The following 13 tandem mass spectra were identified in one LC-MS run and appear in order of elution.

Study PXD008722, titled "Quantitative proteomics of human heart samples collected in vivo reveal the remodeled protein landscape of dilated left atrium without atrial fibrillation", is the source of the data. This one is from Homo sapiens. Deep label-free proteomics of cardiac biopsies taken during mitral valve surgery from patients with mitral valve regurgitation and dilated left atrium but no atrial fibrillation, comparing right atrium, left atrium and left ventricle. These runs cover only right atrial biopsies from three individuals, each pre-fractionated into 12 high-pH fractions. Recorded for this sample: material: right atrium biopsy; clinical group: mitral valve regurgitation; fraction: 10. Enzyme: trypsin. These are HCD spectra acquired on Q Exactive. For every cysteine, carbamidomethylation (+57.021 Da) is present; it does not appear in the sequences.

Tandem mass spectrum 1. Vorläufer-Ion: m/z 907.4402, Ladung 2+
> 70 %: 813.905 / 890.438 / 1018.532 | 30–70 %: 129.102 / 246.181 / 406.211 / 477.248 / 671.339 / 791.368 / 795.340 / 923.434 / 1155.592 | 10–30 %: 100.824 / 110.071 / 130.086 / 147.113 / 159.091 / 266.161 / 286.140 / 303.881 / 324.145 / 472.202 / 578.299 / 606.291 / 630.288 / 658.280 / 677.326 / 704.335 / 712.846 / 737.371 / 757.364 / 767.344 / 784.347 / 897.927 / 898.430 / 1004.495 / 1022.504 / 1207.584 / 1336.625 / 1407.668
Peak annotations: {"imm(H)": 110.071, "y1-H2O": 129.102, "y1-NH3": 130.086, "y1": 147.113, "imm(W)": 159.091, "y2": 246.181, "internal HK": 266.161, "internal DLG": 286.140, "internal WH": 324.145, "y3": 406.211, "b5": 472.202, "y4": 477.248, "y10++": 578.299, "y5": 606.291, "a6": 630.288, "b6": 658.280, "y11++": 671.339, "y6": 677.326, "b13++": 704.335, "y13++": 757.364, "a7": 767.344, "b14++": 784.347, "y7": 791.368, "b7": 795.340, "y14++": 813.905, "y8": 890.438, "prec-H2O++": 897.927, "prec-NH3++": 898.430, "b8": 923.434, "b9-H2O": 1004.495, "y9": 1018.532, "b9": 1022.504, "y10": 1155.592, "b11": 1207.584, "b12": 1336.625, "b13": 1407.668}
First choice: ADLGDWHKVNAEACVK as its M+1 isotope (confident)
Share of listed intensity explained: 96%
Precursor neutral mass: 1812.866 Da (M+1 peak)
Order not fixed by the main ion series: A1-D2, G4-D5

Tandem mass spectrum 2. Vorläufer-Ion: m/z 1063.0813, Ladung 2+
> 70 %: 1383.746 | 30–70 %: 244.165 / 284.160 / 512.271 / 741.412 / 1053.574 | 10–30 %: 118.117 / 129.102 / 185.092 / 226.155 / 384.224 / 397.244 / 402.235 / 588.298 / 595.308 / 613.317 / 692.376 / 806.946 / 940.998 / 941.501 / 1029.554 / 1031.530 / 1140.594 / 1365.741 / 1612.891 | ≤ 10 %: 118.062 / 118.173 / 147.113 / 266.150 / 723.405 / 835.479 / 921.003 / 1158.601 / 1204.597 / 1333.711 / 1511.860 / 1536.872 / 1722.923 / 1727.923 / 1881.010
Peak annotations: {"y1-H2O": 129.102, "y1": 147.113, "b2": 185.092, "y2-H2O": 226.155, "y2": 244.165, "b3-H2O": 266.150, "b3": 284.160, "y4-H2O": 384.224, "b4": 397.244, "y4": 402.235, "b5": 512.271, "y6": 588.298, "b6-H2O": 595.308, "b6": 613.317, "y14++": 692.376, "b7-H2O": 723.405, "b7": 741.412, "y16++": 806.946, "y18++": 921.003, "b19++": 940.998, "b19++ iso1": 941.501, "y11": 1029.554, "prec-H2O++": 1053.574, "y12-H2O": 1140.594, "y12": 1158.601, "y14-H2O": 1365.741, "y14": 1383.746, "b15": 1536.872, "y16": 1612.891, "b17": 1722.923, "y17": 1727.923, "b19": 1881.010}
First choice: SPVLDTKPKETGGILGEGTPK as its M+1 isotope (confident)
Share of listed intensity explained: 89%
Precursor neutral mass: 2124.148 Da (M+1 peak)
Order not fixed by the main ion series: S1-P2, P8-K9, T11-L15, G16-E17, G18-T19

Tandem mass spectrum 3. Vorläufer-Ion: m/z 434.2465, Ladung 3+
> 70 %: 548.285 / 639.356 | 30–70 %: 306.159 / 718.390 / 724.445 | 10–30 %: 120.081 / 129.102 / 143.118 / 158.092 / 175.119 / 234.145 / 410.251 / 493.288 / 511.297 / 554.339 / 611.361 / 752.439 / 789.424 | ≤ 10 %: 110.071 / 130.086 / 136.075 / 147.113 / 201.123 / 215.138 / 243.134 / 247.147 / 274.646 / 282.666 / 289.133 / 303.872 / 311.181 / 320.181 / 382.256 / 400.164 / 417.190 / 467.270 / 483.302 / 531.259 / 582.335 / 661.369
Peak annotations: {"y1-NH3": 158.092, "y1": 175.119, "internal VT": 201.123, "internal LE-CO": 215.138, "internal LE": 243.134, "b5-H2O++": 247.147, "y4++": 274.646, "b6-H2O++": 282.666, "y2-NH3": 289.133, "y2": 306.159, "b3": 311.181, "b7++": 320.181, "a4": 382.256, "b4": 410.251, "y3-H2O": 417.190, "a5": 483.302, "b5-H2O": 493.288, "b5": 511.297, "y4-NH3": 531.259, "y4": 548.285, "a6": 554.339, "b6": 582.335, "a7": 611.361, "b7": 639.356, "y5": 661.369, "y6": 718.390, "a8": 724.445, "b8": 752.439, "y7": 789.424}
First choice: RPGVTAGILEMR as its M+1 isotope (confident)
Share of listed intensity explained: 86%
Precursor neutral mass: 1299.718 Da (M+1 peak)
Order not fixed by the main ion series: R1-G3, L9-E10

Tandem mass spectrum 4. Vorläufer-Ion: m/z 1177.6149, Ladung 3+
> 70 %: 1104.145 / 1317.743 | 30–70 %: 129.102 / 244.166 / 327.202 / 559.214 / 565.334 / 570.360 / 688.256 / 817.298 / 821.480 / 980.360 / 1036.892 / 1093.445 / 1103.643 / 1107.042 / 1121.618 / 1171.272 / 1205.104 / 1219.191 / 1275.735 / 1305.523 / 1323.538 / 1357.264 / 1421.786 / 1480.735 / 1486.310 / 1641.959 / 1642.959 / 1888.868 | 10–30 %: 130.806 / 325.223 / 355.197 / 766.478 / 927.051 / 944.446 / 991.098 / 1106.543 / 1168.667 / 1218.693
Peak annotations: {"y1-H2O": 129.102, "y2": 244.166, "internal PVK": 325.223, "internal PTK": 327.202, "internal PEK": 355.197, "b4": 559.214, "internal PEKPI": 565.334, "y5": 570.360, "b5": 688.256, "y7": 766.478, "b6": 817.298, "y15++": 821.480, "b7": 980.360, "b8": 1093.445, "y20++": 1103.643, "y20++ iso1": 1104.145, "b18++": 1106.543, "b18++ iso1": 1107.042, "y10": 1121.618, "prec-NH3+++": 1171.272, "y22++": 1218.693, "y22++ iso1": 1219.191, "b10-H2O": 1305.523, "y12": 1317.743, "b10": 1323.538, "y15": 1641.959, "y15 iso1": 1642.959}
First choice: YEEHEEYITEPEKPIPVKPVPEEPVPTKPK as its M+2 isotope (fairly confident)
Share of listed intensity explained: 74%
Precursor neutral mass: 3529.823 Da (M+2 peak)
Order not fixed by the main ion series: Y1-H4, T9-E10, P11-I15, P16-K18, P19-V20, P21-E23, P24-V25, P26-K28, P29-K30

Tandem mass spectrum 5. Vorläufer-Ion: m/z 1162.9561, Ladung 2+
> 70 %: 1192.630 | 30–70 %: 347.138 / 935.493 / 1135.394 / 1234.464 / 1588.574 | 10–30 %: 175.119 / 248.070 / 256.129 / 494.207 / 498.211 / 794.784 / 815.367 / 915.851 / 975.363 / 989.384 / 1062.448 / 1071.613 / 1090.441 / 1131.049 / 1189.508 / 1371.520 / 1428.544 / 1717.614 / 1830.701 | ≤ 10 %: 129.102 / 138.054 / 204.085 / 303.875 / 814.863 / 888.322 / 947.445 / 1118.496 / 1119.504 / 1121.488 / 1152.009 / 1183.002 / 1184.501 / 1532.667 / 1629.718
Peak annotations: {"y1": 175.119, "b2": 248.070, "b3": 347.138, "b4": 494.207, "y3": 498.211, "y12++": 794.784, "y6": 888.322, "y14++": 915.851, "y7": 975.363, "y15++": 989.384, "a9": 1062.448, "b9": 1090.441, "y8": 1135.394, "b10": 1189.508, "y9": 1234.464, "y10": 1371.520, "y11": 1428.544, "y12": 1588.574, "y13": 1717.614, "y14": 1830.701}
First choice: SCVFLECGHVCSCTECYR as its M+1 isotope (confident)
Share of listed intensity explained: 58%
Precursor neutral mass: 2323.898 Da (M+1 peak)
Order not fixed by the main ion series: S1-C2, C13-E15, C16-Y17

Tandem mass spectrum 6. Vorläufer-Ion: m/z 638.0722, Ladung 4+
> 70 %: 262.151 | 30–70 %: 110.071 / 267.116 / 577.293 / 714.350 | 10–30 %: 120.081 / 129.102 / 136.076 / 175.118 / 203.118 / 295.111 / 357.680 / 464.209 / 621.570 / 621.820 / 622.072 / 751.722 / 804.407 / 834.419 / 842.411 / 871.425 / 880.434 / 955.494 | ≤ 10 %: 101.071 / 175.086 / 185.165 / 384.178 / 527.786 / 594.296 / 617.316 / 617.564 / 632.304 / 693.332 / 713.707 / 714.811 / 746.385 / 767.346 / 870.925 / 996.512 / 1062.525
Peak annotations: {"imm(Q)": 101.071, "imm(H)": 110.071, "imm(F)": 120.081, "y1": 175.118, "y2": 262.151, "a2": 267.116, "b2": 295.111, "y6++": 357.680, "b6++": 384.178, "y4": 464.209, "y9++": 527.786, "y5": 577.293, "prec-CH4SO++++": 621.570, "prec-CH4SO++++ iso1": 621.820, "prec-CH4SO++++ iso2": 622.072, "y12++": 693.332, "y19+++": 713.707, "y6": 714.350, "y20+++": 751.722, "b6": 767.346, "y15++": 834.419, "y7": 842.411, "b7": 880.434, "y8": 955.494}
First choice: M(+15.99)FNTTRIPGKDTDVLQHLSDSR as its M+2 isotope (confident)
Share of listed intensity explained: 77%
Precursor neutral mass: 2548.260 Da (M+2 peak)
Order not fixed by the main ion series: M1-F2, T4-R6, P8-K10, D11-D13, S19-D20

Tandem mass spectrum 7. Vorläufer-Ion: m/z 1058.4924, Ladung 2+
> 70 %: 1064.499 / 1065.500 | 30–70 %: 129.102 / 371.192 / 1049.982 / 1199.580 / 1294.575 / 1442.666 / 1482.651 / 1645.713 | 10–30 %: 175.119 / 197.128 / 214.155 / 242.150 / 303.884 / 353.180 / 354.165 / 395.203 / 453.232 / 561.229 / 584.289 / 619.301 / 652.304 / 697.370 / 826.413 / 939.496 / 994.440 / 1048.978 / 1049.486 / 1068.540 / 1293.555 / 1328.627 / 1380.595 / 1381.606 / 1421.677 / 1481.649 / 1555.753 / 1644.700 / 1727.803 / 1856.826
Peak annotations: {"y1": 175.119, "b5": 561.229, "y5": 584.289, "y6": 697.370, "y7": 826.413, "y8": 939.496, "y17++": 994.440, "prec-H2O++": 1049.486, "prec-NH3++": 1049.982, "y9": 1068.540, "y10": 1199.580, "y11": 1328.627, "y12": 1442.666, "y13": 1555.753, "y15": 1727.803, "y16": 1856.826}
First choice: KMEGDLNEMEIQ(+0.98)LSHANR (confident)
Error: -1.1 ppm
Share of listed intensity explained: 37%
Precursor neutral mass: 2114.970 Da
Order not fixed by the main ion series: G4-D5, S14-N17

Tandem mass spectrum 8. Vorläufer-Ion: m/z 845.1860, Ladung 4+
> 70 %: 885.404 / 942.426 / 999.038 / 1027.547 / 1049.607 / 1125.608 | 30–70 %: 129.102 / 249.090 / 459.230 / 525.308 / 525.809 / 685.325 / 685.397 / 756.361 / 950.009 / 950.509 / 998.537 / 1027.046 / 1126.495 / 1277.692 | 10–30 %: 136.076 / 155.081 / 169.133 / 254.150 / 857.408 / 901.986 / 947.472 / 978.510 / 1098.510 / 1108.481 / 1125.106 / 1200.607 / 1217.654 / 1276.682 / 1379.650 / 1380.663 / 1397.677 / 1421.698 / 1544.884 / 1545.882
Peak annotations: {"y1-H2O": 129.102, "internal GP": 155.081, "internal PVG": 254.150, "b5": 459.230, "y10++": 525.308, "y10++ iso1": 525.809, "b7": 685.325, "y6": 685.397, "b8": 756.361, "a9": 857.408, "b9": 885.404, "b10": 942.426, "y18++": 950.009, "y18++ iso1": 950.509, "y19++": 998.537, "y19++ iso1": 999.038, "y20++": 1027.046, "y20++ iso1": 1027.547, "y10": 1049.607, "b23-NH3++": 1098.510, "y22++": 1125.106, "y22++ iso1": 1125.608, "b15": 1379.650, "b15 iso1": 1380.663, "y15": 1544.884, "y15 iso1": 1545.882}
First choice: RGSGTPEAEGPSPVGPPPCPSPTIPGPLPTPSRK as its M+3 isotope (fairly confident)
Share of listed intensity explained: 78%
Precursor neutral mass: 3376.715 Da (M+3 peak)
Order not fixed by the main ion series: R1-T5, P6-E7, P11-S12, P13-V14, P17-C19, P20-I24, P25-L28, P29-K34

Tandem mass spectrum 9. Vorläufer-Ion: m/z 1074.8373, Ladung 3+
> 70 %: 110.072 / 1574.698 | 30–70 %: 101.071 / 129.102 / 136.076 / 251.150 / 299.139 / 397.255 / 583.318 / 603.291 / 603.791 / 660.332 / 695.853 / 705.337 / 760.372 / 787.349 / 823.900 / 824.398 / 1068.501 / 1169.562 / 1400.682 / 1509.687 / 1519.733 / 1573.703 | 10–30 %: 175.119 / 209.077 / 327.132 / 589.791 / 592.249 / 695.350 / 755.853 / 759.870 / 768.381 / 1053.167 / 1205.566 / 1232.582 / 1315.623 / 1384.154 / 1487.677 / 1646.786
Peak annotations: {"imm(Q)": 101.071, "imm(H)": 110.072, "y1-H2O": 129.102, "imm(Y)": 136.076, "internal HL": 251.150, "a2": 299.139, "b2": 327.132, "y3": 397.255, "y5": 583.318, "b4": 592.249, "b9++": 603.291, "b9++ iso1": 603.791, "b11++": 695.350, "b11++ iso1": 695.853, "b5": 705.337, "b12++": 759.870, "b12++ iso1": 760.372, "y13++": 787.349, "b13++": 823.900, "b13++ iso1": 824.398, "b8": 1068.501, "b9": 1205.566, "y10": 1232.582, "y25-H2O++": 1519.733, "y13": 1573.703, "y13 iso1": 1574.698, "b13": 1646.786}
First choice: YYQHLYSIHLAEQPEDCTM(+15.99)QLADHIK as its M+3 isotope (fairly confident)
Share of listed intensity explained: 73%
Precursor neutral mass: 3221.490 Da (M+3 peak)
Order not fixed by the main ion series: Q3-H4, Y6-I8, L10-A11, P14-D16, C17-L21, A22-D23, H24-K26

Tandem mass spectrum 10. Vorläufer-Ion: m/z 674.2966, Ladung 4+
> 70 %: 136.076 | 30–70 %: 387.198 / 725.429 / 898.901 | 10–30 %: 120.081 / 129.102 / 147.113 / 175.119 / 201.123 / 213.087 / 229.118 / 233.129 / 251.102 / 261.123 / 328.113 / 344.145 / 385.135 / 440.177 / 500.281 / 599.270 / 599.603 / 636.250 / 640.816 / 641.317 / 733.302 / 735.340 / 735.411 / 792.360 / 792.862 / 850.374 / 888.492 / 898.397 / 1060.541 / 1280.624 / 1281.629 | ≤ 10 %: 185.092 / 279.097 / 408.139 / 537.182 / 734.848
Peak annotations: {"imm(Y)": 136.076, "y1": 175.119, "internal PD-CO": 185.092, "a2": 201.123, "internal PD": 213.087, "b2": 229.118, "internal PY-CO": 233.129, "internal DY-CO": 251.102, "internal PY": 261.123, "internal DY": 279.097, "internal PDD": 328.113, "b3": 344.145, "internal PDDG": 385.135, "y3": 387.198, "internal EDY": 408.139, "y4": 500.281, "internal EDYE": 537.182, "y16+++": 599.270, "y16+++ iso1": 599.603, "b5": 636.250, "y11++": 640.816, "y11++ iso1": 641.317, "y6": 725.429, "b6": 733.302, "y13++": 734.848, "y14++": 792.360, "y14++ iso1": 792.862, "y7": 888.492, "y16++": 898.397, "y16++ iso1": 898.901, "y9": 1060.541, "y11": 1280.624, "y11 iso1": 1281.629}
First choice: VEDYEPYPDDGMGYGDYPKLPDR as its M+3 isotope (confident)
Share of listed intensity explained: 87%
Precursor neutral mass: 2693.157 Da (M+3 peak)
Order not fixed by the main ion series: V1-E2, Y4-E5, P8-D9, G11-M12, G13-Y14, G15-D16, P18-K19, P21-D22

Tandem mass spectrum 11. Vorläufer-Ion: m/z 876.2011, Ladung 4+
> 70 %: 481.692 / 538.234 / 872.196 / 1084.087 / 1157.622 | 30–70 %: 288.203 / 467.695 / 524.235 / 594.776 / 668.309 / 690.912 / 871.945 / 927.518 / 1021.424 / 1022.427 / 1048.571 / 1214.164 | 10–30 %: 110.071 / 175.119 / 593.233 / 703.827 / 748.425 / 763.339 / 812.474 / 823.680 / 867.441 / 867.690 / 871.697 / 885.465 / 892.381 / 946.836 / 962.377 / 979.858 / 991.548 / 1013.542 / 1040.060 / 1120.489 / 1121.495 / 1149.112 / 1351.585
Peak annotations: {"imm(H)": 110.071, "y1": 175.119, "y2": 288.203, "b8++": 481.692, "b9++": 538.234, "b10++": 594.776, "b11++": 668.309, "y11++": 690.912, "b12++": 703.827, "y12++": 748.425, "y13++": 812.474, "prec-H2O++++": 871.697, "prec-NH3++++": 871.945, "prec-NH3++++ iso1": 872.196, "y7": 885.465, "y15++": 927.518, "b8": 962.377, "y16++": 991.548, "y17-NH3++": 1040.060, "y17++": 1048.571, "y18++": 1084.087, "y19-NH3++": 1149.112, "y19++": 1157.622, "y20++": 1214.164}
First choice: PDDHTVCHLLFANQTEKDILLRPELEELR (fairly confident)
Error: +0.9 ppm
Share of listed intensity explained: 74%
Precursor neutral mass: 3500.775 Da
Order not fixed by the main ion series: P1-H8, T15-E16, I19-R22, P23-E27

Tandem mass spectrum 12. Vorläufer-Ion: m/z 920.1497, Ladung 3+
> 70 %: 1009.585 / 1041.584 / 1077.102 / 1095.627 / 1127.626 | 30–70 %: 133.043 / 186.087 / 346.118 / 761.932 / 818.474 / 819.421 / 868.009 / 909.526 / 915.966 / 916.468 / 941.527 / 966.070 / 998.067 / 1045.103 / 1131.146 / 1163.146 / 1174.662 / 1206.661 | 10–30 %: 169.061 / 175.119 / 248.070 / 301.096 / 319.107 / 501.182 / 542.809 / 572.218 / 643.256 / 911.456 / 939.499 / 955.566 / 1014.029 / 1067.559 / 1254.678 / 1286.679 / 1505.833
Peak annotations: {"imm(C(cam))": 133.043, "b2-NH3": 169.061, "y1": 175.119, "b2": 186.087, "internal CS": 248.070, "internal CSA-H2O": 301.096, "internal CSA": 319.107, "b3": 346.118, "y9++": 542.809, "y13++": 761.932, "y14++": 818.474, "y15++": 868.009, "y16-CH4SO++": 909.526, "y16++": 941.527, "y8": 955.566, "y17-CH4SO++": 966.070, "y17++": 998.067, "y18-CH4SO++": 1009.585, "y18++": 1041.584, "y19-CH4SO++": 1045.103, "y19++": 1077.102, "y20-CH4SO++": 1095.627, "y20++": 1127.626, "y21-CH4SO++": 1131.146, "y21++": 1163.146, "y22-CH4SO++": 1174.662, "y22++": 1206.661, "y23-CH4SO++": 1254.678, "y23++": 1286.679, "y13-NH3": 1505.833}
First choice: GQCSATASLM(+15.99)VLPLVEEPSREVVLR as its M+1 isotope (confident)
Share of listed intensity explained: 82%
Precursor neutral mass: 2757.427 Da (M+1 peak)
Order not fixed by the main ion series: G1-Q2, P13-E16, P18-L24

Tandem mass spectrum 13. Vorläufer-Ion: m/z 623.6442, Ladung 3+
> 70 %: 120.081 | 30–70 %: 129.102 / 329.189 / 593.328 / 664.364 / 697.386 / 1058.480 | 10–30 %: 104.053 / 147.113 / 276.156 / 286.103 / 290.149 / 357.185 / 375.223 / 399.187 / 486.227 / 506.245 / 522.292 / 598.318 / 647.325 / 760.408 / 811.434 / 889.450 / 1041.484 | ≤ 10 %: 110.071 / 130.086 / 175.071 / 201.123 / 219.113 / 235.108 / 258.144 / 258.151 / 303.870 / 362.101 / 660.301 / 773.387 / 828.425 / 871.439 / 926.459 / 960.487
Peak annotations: {"imm(M)": 104.053, "imm(F)": 120.081, "y1-H2O": 129.102, "y1-NH3": 130.086, "y1": 147.113, "internal FA": 219.113, "y2-H2O": 258.144, "y2": 276.156, "b2": 286.103, "internal FAA": 290.149, "internal MDD": 362.101, "y3": 375.223, "b3": 399.187, "y4": 522.292, "y5": 593.328, "b5": 598.318, "y6": 664.364, "b6": 697.386, "y7": 811.434, "b7": 828.425, "y8": 926.459, "y9": 1041.484, "b9": 1058.480}
First choice: (+27.99)-EQLKAVMDDFAAFVEK (fairly confident)
Error: +4.4 ppm
Share of listed intensity explained: 72%
Precursor neutral mass: 1867.911 Da
Order not fixed by the main ion series: E1-Q2, K4-A5